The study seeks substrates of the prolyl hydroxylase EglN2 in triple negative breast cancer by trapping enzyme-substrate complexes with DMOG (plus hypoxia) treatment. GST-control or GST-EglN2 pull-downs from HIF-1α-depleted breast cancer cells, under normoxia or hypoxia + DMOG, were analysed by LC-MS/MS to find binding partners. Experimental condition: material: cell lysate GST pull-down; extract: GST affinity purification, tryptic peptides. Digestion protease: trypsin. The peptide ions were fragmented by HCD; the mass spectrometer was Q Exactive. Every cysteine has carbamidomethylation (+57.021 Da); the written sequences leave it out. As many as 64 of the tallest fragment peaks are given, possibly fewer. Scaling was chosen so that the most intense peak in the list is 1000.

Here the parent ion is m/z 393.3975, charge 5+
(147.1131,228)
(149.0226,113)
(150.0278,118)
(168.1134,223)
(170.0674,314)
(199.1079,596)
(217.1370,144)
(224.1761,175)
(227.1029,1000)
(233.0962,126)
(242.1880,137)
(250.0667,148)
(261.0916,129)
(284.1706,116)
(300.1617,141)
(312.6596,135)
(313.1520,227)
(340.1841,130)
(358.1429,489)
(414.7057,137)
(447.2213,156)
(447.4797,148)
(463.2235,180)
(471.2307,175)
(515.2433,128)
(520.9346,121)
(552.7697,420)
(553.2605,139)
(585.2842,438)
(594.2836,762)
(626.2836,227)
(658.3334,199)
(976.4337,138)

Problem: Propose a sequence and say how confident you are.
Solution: LPEMLKM(+15.99)FEDRLCHK
Reliability: firm, 98%
Also possible: none

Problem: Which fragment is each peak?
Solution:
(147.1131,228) y1
(149.0226,113) ?
(150.0278,118) ?
(168.1134,223) ?
(170.0674,314) ?
(199.1079,596) ?
(217.1370,144) ?
(224.1761,175) ?
(227.1029,1000) ?
(233.0962,126) ?
(242.1880,137) ?
(250.0667,148) ?
(261.0916,129) ?
(284.1706,116) y2
(300.1617,141) ?
(312.6596,135) ?
(313.1520,227) ?
(340.1841,130) b3
(358.1429,489) ?
(414.7057,137) y6^2
(447.2213,156) ?
(447.4797,148) ?
(463.2235,180) ?
(471.2307,175) b4
(515.2433,128) ?
(520.9346,121) ?
(552.7697,420) y8^2
(553.2605,139) ?
(585.2842,438) ?
(594.2836,762) y9-64^2
(626.2836,227) y9^2
(658.3334,199) ?
(976.4337,138) ?

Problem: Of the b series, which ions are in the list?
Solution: b3 and b4.

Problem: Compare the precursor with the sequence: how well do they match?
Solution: The error is -0.7 ppm relative to the theoretical m/z of 393.3978.

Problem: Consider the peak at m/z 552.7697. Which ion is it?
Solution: The peak at m/z 552.7697 is the ion y8^2, which here means the last 8 residues (FEDRLCHK), charge 2+.